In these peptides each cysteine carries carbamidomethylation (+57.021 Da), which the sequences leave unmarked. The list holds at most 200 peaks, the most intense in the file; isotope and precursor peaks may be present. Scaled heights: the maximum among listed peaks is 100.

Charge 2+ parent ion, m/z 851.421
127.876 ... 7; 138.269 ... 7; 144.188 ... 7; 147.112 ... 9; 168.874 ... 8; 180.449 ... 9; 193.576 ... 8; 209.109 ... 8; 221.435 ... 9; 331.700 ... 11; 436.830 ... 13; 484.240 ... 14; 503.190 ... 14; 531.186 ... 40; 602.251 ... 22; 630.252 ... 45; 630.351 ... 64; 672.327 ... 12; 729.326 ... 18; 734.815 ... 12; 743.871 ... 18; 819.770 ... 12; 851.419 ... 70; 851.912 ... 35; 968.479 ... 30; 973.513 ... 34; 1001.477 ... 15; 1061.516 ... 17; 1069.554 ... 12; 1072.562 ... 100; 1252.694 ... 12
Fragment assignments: y1 (147.112) | int. PASEV (484.240) | a4 (503.190) | b4 (531.186) | b5 (630.252) | y6 (630.351) | b6 (729.326) | precursor^2+ (851.419) | y9 (973.513)
Candidate: YDDHVVTEIPASEVK (confidence 90%)
Molecular formula: C75H116N18O27
Intensity explained: 45%
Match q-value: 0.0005
Species: Trichoplusia ni
Measured neutral mass: 1700.827 Da

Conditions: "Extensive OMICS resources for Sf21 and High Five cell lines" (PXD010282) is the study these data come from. Species in the dataset: Spodoptera frugiperda and Trichoplusia ni. Digestion: trypsin. Fragment peaks have been charge-reduced to 1+ wherever their charge could be determined.